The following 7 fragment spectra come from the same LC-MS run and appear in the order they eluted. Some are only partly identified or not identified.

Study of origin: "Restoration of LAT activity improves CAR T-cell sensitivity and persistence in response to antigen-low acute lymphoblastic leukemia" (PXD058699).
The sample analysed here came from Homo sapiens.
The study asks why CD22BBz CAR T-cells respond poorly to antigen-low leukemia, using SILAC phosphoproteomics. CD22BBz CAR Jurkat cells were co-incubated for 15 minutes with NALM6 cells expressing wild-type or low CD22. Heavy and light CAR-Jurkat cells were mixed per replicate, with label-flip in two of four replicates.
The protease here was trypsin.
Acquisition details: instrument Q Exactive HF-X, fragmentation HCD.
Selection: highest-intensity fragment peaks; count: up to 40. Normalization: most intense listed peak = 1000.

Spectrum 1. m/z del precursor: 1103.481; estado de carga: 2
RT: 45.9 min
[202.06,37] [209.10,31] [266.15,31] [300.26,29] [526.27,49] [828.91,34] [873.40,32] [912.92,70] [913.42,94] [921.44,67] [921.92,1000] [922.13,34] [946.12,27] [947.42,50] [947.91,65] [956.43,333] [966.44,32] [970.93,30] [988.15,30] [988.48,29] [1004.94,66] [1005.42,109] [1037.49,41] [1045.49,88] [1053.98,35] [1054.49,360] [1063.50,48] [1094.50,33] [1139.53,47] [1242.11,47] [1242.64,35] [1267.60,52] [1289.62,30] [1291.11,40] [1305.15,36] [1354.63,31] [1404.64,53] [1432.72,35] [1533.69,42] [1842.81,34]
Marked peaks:
- 526.27: y5
- 1139.53: y11
- 1267.60: y12
- 1404.64: y13
- 1533.69: y14
- 873.40: y16++
- 1842.81: y17
- 921.92: y17++
- 1005.42: y18++
- 921.44: y9-H2O
- 912.92: y17-H2O++
- 913.42: y17-NH3++
- 956.43: y18-H3PO4++
- 266.15: b3-H3PO4
- 1054.49: precursor-H3PO4++
Hits:
1. VPS[Phospho]PPDEHQEAENAVSSGNR[Label:13C(6)] - 90%

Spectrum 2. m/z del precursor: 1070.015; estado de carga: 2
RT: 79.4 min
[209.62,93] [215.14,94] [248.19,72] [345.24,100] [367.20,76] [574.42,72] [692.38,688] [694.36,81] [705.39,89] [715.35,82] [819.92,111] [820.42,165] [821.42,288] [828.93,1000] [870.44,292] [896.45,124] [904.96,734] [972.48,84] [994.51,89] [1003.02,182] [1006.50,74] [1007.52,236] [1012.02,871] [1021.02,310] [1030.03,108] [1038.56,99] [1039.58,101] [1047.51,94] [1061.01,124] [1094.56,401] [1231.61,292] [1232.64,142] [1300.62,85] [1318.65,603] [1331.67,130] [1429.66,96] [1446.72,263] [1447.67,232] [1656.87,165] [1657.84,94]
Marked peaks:
- 692.38: y5
- 821.42: y6
- 1007.52: y8
- 1094.56: y9
- 1231.61: y10
- 1318.65: y11
- 1446.72: y12
- 828.93: y14++
- 215.14: b2
- 1300.62: y11-H2O
- 715.35: y12-NH3++
- 819.92: y14-H2O++
- 820.42: y14-NH3++
- 870.44: y15-H3PO4++
- 1021.02: precursor-H3PO4++
- 1061.01: precursor-H2O++
Hits:
1. LTST[Phospho]PLQSHSSVEPWLDR[Label:13C(6)] - 95%

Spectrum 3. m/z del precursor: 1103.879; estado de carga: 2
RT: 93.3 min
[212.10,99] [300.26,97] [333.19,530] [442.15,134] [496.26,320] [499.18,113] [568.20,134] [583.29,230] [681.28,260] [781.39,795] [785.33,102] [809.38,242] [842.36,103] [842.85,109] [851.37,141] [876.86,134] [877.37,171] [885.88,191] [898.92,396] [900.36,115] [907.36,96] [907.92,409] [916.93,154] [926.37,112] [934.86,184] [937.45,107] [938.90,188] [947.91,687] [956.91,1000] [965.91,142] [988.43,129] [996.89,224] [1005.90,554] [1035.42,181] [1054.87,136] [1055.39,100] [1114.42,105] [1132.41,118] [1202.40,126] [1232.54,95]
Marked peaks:
- 333.19: y2
- 496.26: y3
- 583.29: y4
- 781.39: y6
- 1035.42: y8
- 937.45: y8-H3PO4
- 1232.54: y10-H3PO4
- 785.33: y13-H3PO4++
- 212.10: b3-H3PO4
- 442.15: b5-H3PO4
- 499.18: b6-H3PO4
- 907.36: b9-H3PO4
Hits:
1. AAS[Phospho]DDGS[Phospho]LKS[Phospho]SS[Phospho]PTSYWK - 75%
2. AAS[Phospho]DDGS[Phospho]LKS[Phospho]S[Phospho]SPTSYWK - 15%
3. AAS[Phospho]DDGS[Phospho]LKSS[Phospho]S[Phospho]PTSYWK - 5%

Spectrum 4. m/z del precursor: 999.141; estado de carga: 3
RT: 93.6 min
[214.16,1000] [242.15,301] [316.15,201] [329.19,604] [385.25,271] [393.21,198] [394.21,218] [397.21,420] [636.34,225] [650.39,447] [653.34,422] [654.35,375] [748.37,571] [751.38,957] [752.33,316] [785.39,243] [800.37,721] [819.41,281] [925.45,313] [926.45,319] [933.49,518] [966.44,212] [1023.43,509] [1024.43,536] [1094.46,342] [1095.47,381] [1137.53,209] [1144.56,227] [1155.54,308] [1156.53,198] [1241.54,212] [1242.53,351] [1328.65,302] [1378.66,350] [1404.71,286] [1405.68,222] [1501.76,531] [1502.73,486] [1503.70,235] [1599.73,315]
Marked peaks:
- 385.25: y3
- 748.37: y6
- 819.41: y7
- 1599.73: y14
- 800.37: y14++
- 242.15: b2
- 650.39: y6-H3PO4
- 1404.71: y13-H3PO4
- 1501.76: y14-H3PO4
- 1328.65: y26-H3PO4++
- 393.21: b4-NH3
- 1378.66: b14-H2O
- 214.16: a2
- 394.21: int PPAQ
- 397.21: int PALD
Hits:
1. QLPALDGSLMGPESPPAQEEEAPVS[Phospho]PHK[Label:2H(4)] - 60%

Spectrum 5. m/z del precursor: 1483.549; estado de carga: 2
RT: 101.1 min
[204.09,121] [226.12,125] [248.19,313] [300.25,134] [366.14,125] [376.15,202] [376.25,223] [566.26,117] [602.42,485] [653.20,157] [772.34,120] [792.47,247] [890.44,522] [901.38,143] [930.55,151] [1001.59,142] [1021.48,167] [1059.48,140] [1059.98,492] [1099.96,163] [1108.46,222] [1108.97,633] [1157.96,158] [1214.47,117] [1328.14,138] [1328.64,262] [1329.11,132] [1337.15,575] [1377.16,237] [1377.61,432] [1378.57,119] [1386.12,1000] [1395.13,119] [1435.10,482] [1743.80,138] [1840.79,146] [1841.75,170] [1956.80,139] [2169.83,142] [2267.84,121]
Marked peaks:
- 248.19: y2
- 566.26: y4
- 890.44: y7
- 1021.48: y8
- 653.20: b6
- 792.47: y7-H3PO4
- 1108.46: y18-H3PO4++
Hits:
1. DGDSYDPYDFS[Phospho]DTEEEMPQVHT[Phospho]PK[Label:2H(4)] - 50%
2. DGDSYDPYDFSDT[Phospho]EEEMPQVHT[Phospho]PK[Label:2H(4)] - 40%

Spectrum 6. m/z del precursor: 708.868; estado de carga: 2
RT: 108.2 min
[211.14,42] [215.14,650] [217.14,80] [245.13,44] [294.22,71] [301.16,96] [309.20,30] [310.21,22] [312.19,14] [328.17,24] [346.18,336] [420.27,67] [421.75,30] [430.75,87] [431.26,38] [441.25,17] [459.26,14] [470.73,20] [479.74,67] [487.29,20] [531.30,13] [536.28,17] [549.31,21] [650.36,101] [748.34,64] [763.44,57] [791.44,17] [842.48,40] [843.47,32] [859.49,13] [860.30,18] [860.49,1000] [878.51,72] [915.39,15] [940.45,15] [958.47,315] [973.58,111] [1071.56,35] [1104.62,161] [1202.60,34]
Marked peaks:
- 294.22: y2
- 748.34: y6
- 958.47: y8
- 479.74: y8++
- 1071.56: y9
- 536.28: y9++
- 1202.60: y10
- 215.14: b2
- 346.18: b3
- 459.26: b4
- 420.27: y4-H3PO4
- 549.31: y5-H3PO4
- 650.36: y6-H3PO4
- 763.44: y7-H3PO4
- 860.49: y8-H3PO4
- 940.45: y8-H2O
- 430.75: y8-H3PO4++
- 470.73: y8-H2O++
- 973.58: y9-H3PO4
- 487.29: y9-H3PO4++
- 1104.62: y10-H3PO4
- 328.17: b3-H2O
- 211.14: int LP
- 217.14: int LM-CO
- 245.13: int LM
- 312.19: int PLT
Hits:
1. TLMLPLTEGS[Phospho]LR[Label:13C(6)] - 95%

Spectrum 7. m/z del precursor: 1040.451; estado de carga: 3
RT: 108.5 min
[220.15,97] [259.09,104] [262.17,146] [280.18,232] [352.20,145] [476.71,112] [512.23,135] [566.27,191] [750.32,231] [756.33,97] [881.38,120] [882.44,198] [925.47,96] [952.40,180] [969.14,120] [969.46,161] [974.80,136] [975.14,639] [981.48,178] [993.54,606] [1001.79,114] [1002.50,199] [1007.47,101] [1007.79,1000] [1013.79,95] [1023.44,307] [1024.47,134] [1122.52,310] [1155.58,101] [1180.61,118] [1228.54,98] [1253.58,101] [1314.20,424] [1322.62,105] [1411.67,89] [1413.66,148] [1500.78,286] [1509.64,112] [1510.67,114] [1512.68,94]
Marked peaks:
- 280.18: y2
- 566.27: y5
- 756.33: y13++
- 220.15: b2
- 881.38: b7
- 952.40: b8
- 476.71: b8++
- 1023.44: b9
- 512.23: b9++
- 1122.52: b10
- 1509.64: b13
- 262.17: y2-H2O
- 750.32: y7-H3PO4
- 882.44: y8-H3PO4
- 1155.58: y11-H3PO4
- 1413.66: y13-H3PO4
- 925.47: b9-H3PO4
- 1411.67: b13-H3PO4
- 1007.79: precursor-H3PO4+++
- 259.09: int EE
Hits:
1. R[Label:13C(6)]GSMS[Phospho]YLAAVEEEVEESSVK[Label:2H(4)]S[Phospho]DNGDEK[Label:2H(4)] - 45%
2. R[Label:13C(6)]GS[Phospho]MSYLAAVEEEVEESSVK[Label:2H(4)]S[Phospho]DNGDEK[Label:2H(4)] - 40%